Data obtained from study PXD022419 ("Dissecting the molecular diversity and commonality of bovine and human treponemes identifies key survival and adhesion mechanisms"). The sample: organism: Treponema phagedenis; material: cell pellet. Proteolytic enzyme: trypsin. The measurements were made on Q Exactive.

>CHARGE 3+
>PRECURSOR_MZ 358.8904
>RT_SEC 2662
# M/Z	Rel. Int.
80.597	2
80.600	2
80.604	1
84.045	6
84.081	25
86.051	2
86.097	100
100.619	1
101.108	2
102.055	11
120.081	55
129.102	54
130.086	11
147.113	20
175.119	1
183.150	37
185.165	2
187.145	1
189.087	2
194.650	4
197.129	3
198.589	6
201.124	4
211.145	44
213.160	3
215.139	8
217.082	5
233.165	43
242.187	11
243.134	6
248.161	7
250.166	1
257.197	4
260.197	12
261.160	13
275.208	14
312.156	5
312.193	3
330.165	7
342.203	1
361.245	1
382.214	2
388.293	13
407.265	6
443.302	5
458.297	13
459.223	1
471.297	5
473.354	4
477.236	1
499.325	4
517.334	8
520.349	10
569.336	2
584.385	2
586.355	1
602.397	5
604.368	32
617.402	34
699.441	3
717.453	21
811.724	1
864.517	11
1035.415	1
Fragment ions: {"y1 +K": 147.11, "y2 +K": 275.21, "y3 +L": 388.29, "y3 2+": 194.65, "y4 +E": 517.33, "y5 +S": 604.37, "y6 +L": 717.45, "y7 +F": 864.52, "b2 +PL": 211.15, "b4 +FL": 471.30, "y1-H2O": 129.10, "y1-NH3": 130.09, "y2-H2O": 257.20, "y4-H2O": 499.33, "y4-H2O 2+": 250.17, "y5-H2O": 586.36, "y6-H2O": 699.44, "a2": 183.15, "a4": 443.30, "int. SE-CO": 189.09, "int. LS": 201.12, "int. EL-CO": 215.14, "int. SE": 217.08, "int. LF-CO": 233.17, "int. LK": 242.19, "int. EL": 243.13, "int. LF": 261.16, "int. LSE-H2O": 312.16, "int. LSE": 330.17, "int. FLSE": 477.24, "immonium E-H2O": 84.05, "immonium K-NH3": 84.08, "immonium L/I": 86.10, "immonium K": 101.11, "immonium E": 102.06, "immonium F": 120.08}
What it could be:
1. PLFLSELKK (very strong, 99%)
Chemical formula: C52H87N11O13; Monoisotopic mass: 1073.6485 Da; Precursor error: +0.8 ppm; Explained intensity: 82%; Cleavages seen: 7 of 8; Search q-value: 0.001; Neutral mass: 1073.649 Da; Stretches of unproven order: P1-L2